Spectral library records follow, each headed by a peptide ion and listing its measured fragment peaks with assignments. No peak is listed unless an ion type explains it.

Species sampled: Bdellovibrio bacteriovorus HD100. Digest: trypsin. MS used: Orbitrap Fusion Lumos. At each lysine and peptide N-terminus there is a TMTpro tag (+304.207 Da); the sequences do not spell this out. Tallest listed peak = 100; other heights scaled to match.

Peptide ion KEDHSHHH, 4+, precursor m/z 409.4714
110.07 100 immonium H
156.08 58 y1
275.13 21 y2-H2O
305.21 12 whole tag
369.26 12 b1²⁺
433.78 16 b2²⁺
491.30 44 b3²⁺
594.34 14 b5-H2O²⁺
Confidence: probable, 95%

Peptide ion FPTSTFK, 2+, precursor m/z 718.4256
305.21 24 whole tag
424.29 48 a1
451.32 26 y1
452.28 100 b1
492.79 2 y6²⁺
598.39 19 y2
650.38 7 b3
699.44 14 y3
709.42 5 p-H2O²⁺
737.41 8 b4
768.46 2 y4-H2O
786.47 18 y4
820.46 3 b5-H2O
838.46 8 b5
887.52 7 y5
966.55 7 y6-H2O
967.52 2 b6-H2O
984.57 100 y6
Confidence: secure, 99%

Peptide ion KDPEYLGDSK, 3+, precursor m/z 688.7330
305.21 8 whole tag
426.78 100 b2²⁺
451.32 12 y1
538.35 30 y2
539.82 19 b4²⁺
621.36 19 b5²⁺
677.90 10 b6²⁺
706.41 4 b7²⁺
710.40 28 y4
737.51 4 b1
763.92 8 b8²⁺
823.48 17 y5
852.55 16 b2
986.54 7 y6
1115.59 3 y7
1212.64 44 y8
1327.67 6 y9
Confidence: secure, 99%

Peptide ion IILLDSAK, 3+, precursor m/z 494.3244
203.07 3 int(DS)
227.18 3 int(IL)
229.12 6 int(LD)
261.68 2 y2²⁺
298.14 3 int(LDS-H2O)
305.21 8 whole tag
316.15 1 int(LDS)
342.20 3 int(LLD)
390.30 13 a1
418.30 48 b1
451.32 63 y1
503.39 3 a2
522.36 25 y2
531.38 100 b2
591.38 2 y3-H2O
609.39 20 y3
616.47 4 a3
644.47 80 b3
706.40 7 y4-H2O
724.42 20 y4
757.55 6 b4
819.49 2 y5-H2O
837.50 3 y5
872.58 4 b5
Confidence: secure, 99%

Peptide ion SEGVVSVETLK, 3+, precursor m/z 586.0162
159.11 7 int(VS-CO)
187.11 9 int(VS)
215.14 5 int(TL)
451.32 100 y1
521.29 5 b2
564.40 26 y2
578.31 42 b3
649.38 14 a4
665.45 29 y3
677.38 87 b4
776.44 29 b5
794.49 19 y4
845.47 46 b6-H2O
863.48 26 b6
Confidence: secure, 99%